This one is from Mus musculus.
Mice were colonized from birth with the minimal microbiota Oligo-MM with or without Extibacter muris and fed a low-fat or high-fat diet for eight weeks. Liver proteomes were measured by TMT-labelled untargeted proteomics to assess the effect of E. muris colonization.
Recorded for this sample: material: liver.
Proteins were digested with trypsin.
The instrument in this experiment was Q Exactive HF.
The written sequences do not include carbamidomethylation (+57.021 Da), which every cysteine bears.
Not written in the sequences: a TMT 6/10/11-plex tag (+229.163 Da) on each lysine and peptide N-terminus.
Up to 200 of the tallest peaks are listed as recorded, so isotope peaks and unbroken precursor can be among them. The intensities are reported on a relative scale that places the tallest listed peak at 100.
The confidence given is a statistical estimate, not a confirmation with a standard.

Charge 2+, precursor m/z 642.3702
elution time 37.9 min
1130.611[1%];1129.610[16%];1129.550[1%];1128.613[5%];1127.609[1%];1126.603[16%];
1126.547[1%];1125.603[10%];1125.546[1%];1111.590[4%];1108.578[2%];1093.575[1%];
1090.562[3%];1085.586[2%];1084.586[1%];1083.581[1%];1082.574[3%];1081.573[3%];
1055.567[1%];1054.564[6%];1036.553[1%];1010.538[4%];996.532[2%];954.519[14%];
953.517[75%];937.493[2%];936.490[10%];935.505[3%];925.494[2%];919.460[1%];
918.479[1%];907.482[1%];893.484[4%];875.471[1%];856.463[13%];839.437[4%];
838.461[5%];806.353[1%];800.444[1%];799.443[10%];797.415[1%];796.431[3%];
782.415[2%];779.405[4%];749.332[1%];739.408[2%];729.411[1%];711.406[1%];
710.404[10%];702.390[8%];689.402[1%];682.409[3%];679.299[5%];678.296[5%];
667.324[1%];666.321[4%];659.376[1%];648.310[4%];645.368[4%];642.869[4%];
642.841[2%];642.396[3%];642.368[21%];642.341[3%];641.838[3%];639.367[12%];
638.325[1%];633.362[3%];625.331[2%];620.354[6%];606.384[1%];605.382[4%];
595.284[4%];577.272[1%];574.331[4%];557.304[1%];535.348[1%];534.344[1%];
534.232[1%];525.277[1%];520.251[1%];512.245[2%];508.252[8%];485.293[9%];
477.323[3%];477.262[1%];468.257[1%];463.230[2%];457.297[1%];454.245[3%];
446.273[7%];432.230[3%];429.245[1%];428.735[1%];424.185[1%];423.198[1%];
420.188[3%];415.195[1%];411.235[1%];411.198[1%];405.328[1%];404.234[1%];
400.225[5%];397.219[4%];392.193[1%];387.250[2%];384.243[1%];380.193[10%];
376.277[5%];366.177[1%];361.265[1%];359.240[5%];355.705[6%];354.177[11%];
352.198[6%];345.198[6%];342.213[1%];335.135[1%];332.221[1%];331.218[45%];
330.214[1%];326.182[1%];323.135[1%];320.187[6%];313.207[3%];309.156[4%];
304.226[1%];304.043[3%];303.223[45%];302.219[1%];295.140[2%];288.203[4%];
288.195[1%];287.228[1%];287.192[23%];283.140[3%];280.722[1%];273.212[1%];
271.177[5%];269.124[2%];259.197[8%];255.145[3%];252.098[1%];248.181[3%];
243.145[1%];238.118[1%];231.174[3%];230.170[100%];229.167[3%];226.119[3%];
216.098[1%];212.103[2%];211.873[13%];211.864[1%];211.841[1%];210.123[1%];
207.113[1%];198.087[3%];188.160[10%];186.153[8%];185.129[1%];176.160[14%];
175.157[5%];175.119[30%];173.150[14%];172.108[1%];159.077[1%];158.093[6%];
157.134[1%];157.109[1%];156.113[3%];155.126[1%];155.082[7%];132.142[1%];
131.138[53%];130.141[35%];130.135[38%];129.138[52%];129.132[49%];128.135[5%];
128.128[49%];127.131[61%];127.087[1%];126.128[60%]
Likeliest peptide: TPGPGAQSALR (near certain)
Monoisotopic mass: 1282.7196 Da; Matched intensity: 73%; Backbone bonds with an ion: 10 of 10; Source protein: Small ribosomal subunit protein uS11 (Rps14, P62264); Residues: 107-117; Taxon: Mus musculus
Peaks accounted for: 126.128 reporter, 127.087 internal PG-CO, 127.131 reporter, 128.128 reporter, 128.135 reporter, 129.132 reporter, 129.138 reporter, 130.135 reporter, 130.141 reporter, 131.138 reporter, 132.142 reporter isotope, 155.082 internal PG, 157.109 y1-H2O+, 157.134 internal AL-CO, 158.093 y1-NH3+, 159.077 internal SA, 175.119 y1+, 185.129 internal AL, 198.087 internal QS-H2O, 212.103 internal GPG, 216.098 internal QS, 226.119 internal PGA, 230.170 intact tag, 231.174 intact tag isotope, 271.177 y2-NH3+, 283.140 internal GPGA, 288.203 y2+, 303.223 a1+, 304.226 a1+ isotope, 309.156 internal PGPG, 331.218 b1+, 332.221 b1+ isotope, 342.213 y3-NH3+, 354.177 internal PGAQ, 359.240 y3+, 380.193 internal PGPGA, 400.225 y8++, 428.735 y9++, 429.245 y4-NH3+, 446.273 y4+, 457.297 a3+, 468.257 y10-H2O++, 477.262 y10++, 485.293 b3+, 508.252 internal PGPGAQ, 512.245 internal PGAQSA, 557.304 y5-NH3+, 574.331 y5+, 633.362 precursor-H2O++, 639.367 b5+, 642.368 precursor++, 642.869 precursor++ isotope, 645.368 y6+, 682.409 a6+, 702.390 y7+, 710.404 b6+, 711.406 b6+ isotope, 782.415 y8-NH3+, 799.443 y8+, 800.444 y8+ isotope, 838.461 b7+, 839.437 y9-NH3+, 856.463 y9+, 907.482 b8-H2O+, 925.494 b8+, 935.505 y10-H2O+, 936.490 y10-NH3+, 937.493 y10-NH3+ isotope, 953.517 y10+, 954.519 y10+ isotope, 996.532 b9+
Probably co-isolated: DSMDAGTK, 2+, precursor 641.84. Ions: 376.277 y1+, 432.230 b2+, 477.323 y2+, 534.344 y3+, 605.382 y4+, 678.296 b4+, 749.332 b5+, 806.353 b6+